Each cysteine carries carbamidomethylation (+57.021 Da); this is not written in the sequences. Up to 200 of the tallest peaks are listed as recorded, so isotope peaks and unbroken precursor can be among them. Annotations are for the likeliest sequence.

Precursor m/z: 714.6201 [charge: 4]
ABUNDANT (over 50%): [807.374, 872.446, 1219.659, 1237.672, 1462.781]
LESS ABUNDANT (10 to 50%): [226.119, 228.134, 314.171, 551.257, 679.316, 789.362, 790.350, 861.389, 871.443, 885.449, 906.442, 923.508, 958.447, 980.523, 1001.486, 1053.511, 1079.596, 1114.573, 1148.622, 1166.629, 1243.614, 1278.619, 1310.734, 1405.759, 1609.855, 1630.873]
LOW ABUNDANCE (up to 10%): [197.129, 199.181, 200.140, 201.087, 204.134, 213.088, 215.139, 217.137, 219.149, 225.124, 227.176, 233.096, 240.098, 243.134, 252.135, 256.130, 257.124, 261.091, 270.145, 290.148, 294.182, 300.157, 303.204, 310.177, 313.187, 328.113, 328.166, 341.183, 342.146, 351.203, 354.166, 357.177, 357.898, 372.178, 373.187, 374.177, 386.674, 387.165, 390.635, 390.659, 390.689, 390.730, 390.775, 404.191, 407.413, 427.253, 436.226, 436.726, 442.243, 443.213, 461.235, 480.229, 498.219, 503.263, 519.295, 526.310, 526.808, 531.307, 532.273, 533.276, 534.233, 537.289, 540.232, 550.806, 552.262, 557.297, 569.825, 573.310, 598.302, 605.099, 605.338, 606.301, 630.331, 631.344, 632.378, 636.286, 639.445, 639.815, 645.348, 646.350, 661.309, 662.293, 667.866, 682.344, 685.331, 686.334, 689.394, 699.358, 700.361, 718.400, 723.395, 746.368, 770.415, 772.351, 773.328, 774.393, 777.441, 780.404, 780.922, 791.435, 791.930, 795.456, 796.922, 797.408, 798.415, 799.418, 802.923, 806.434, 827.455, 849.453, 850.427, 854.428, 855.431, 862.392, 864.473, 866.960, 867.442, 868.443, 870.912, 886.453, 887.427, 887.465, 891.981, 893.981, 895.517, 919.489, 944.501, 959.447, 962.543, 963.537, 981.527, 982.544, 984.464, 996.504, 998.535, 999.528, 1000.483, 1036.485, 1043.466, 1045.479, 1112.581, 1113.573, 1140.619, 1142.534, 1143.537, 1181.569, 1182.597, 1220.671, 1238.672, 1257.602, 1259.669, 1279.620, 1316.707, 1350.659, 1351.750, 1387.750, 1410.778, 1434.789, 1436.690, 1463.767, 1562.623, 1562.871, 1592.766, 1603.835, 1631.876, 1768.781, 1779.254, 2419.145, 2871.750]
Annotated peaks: 290.148 y2 +DR; 404.191 y3 +N; 551.257 y4 +F; 679.316 y5 +Q; 807.374 y6 +Q; 906.442 y7 +V; 1053.511 y8 +F; 1181.569 y9 +Q; 1278.619 y10 +P; 639.815 y10^2; 1436.690 y12 +SA; 774.393 y22^3; 270.145 b3 +ATP; 341.183 b4 +A; 387.165 y3-17; 534.233 y4-17; 661.309 y5-18; 662.293 y5-17; 789.362 y6-18; 790.350 y6-17; 1036.485 y8-17; 252.135 b3-18; 770.415 b9-18; 313.187 a4; 226.119 int GPA; 256.130 int SAP; 294.182 int PPV; 351.203 int PPVG; 373.187 int PQF; 503.263 int QFVQ; 519.295 int PAPPVG; 552.262 y4 isotope; 1279.620 y10 isotope
Peptide call: ATPAPPVGPALGPHGVSAPQFVQQFNDR
Estimated probability: 0.90
Formula: C129H195N37O37
Calculated mass: 2854.4515 Da
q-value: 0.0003
Residues whose order the peaks leave open: A1-P3, V7-V16, S17-A18, D27-R28
Probably mixed in: LSFVDHVSLPSPDDVANAEK (3+, m/z 714.02): 461.235 y4; 532.273 y5; 631.344 y6; 746.368 y7; 798.415 b7; 861.389 y8; 885.449 b8; 958.447 y9; 998.535 b9; 1045.479 y10; 1142.534 y11

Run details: The sample: organism: Treponema phagedenis; material: cell pellet. The protease here was trypsin. Tandem mass spectra were obtained on Q Exactive.